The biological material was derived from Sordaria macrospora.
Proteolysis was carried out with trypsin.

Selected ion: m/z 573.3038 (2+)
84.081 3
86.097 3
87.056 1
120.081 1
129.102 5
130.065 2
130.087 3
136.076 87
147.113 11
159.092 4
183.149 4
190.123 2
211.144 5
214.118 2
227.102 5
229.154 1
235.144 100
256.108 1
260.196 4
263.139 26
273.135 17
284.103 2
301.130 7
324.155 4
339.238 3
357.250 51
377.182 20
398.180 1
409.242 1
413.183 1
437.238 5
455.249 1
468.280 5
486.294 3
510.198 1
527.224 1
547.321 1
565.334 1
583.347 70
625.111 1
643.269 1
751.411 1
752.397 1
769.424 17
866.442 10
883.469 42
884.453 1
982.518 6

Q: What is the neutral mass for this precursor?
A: 1144.593 Da [(m/z − 1.00728) × 2].

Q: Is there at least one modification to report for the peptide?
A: None.

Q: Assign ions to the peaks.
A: 147.113: y1, 260.196: y2, 357.250: y3, 486.294: y4, 583.347: y5, 769.424: y6, 883.469: y7, 263.139: b2, 377.182: b3, 129.102: y1-H2O, 130.087: y1-NH3, 339.238: y3-H2O, 468.280: y4-H2O, 565.334: y5-H2O, 751.411: y6-H2O, 752.397: y6-NH3, 866.442: y7-NH3, 235.144: a2, 183.149: int. PL-CO, 211.144: int. PL, 214.118: int. VN, 227.102: int. PE, 273.135: int. NW-CO, 301.130: int. NW, 324.155: int. PEP, 398.180: int. NWP, 413.183: int. WPE, 437.238: int. PEPL, 527.224: int. NWPE, 84.081: imm K-NH3, 86.097: imm L/I, 87.056: imm N, 136.076: imm Y, 159.092: imm W

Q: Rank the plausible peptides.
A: YVNWPEPLK
Estimated confidence: very high
Close rivals: nothing close

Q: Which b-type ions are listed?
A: b2 and b3.